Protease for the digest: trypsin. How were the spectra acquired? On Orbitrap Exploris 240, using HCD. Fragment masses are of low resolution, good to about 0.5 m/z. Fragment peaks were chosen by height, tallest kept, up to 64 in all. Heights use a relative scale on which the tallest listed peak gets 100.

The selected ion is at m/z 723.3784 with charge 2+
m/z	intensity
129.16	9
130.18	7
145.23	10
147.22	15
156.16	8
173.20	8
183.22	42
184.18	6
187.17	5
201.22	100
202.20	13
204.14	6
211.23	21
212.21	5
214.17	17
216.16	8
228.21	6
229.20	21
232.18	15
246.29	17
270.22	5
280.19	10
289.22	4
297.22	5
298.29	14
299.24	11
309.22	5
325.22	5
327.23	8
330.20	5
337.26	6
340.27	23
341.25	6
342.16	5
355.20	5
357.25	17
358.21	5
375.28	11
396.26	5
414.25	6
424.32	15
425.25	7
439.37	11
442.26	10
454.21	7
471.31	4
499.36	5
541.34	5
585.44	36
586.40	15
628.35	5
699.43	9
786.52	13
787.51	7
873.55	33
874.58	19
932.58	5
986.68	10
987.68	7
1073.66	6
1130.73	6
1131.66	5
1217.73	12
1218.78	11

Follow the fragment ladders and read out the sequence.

The precursor m/z of 723.3784 at charge 2+ translates to a neutral mass of 1444.742 Da.

y ladder, read from the C-terminal end, beginning with water plus a proton (19.018):
y1 147.22: +128.20 = K/Q
y2 246.29: +99.07 = V
y3 375.28: +128.99 = E
y5 585.44: +210.16 = maybe L/I + P; order not shown
y6 699.43: +113.99 = N
y7 786.52: +87.09 = S
y8 873.55: +87.03 = S
y9 986.68: +113.13 = L/I
y10 1073.66: +86.98 = S
y11 1130.73: +57.07 = G
y12 1217.73: +87.00 = S
Step from the last y ion to MH+: 228.02 = maybe D + L/I, or E + V, or M + P, or N + N; order not shown

Result: <228.02>SGSLSSN<210.16>EV(K/Q), incomplete where a mass is shown. L is written for L/I.

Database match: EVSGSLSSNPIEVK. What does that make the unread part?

228.02 Da is EV, whose residues add up to 228.111.
210.16 Da is PI, whose residues add up to 210.137.
Peptide mass: 1444.741 Da (calculated).

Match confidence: 0.99
Matched peaks: y(1)-18 = 129.16; y(1) = 147.22; a(2) = 201.22; b(2)-18 = 211.23; y(2)-18 = 228.21; b(2) = 229.20; y(2) = 246.29; b(3)-18 = 298.29; b(4)-18 = 355.20; y(3)-18 = 357.25; y(3) = 375.28; b(5)-18 = 442.26; y(4)-17 = 471.31; y(5) = 585.44; y(5) iso1 = 586.40; y(6) = 699.43; y(7) = 786.52; y(7) iso1 = 787.51; y(8) = 873.55; y(8) iso1 = 874.58; y(9) = 986.68; y(9) iso1 = 987.68; y(10) = 1073.66; y(11) = 1130.73; y(11) iso1 = 1131.66; y(12) = 1217.73; y(12) iso1 = 1218.78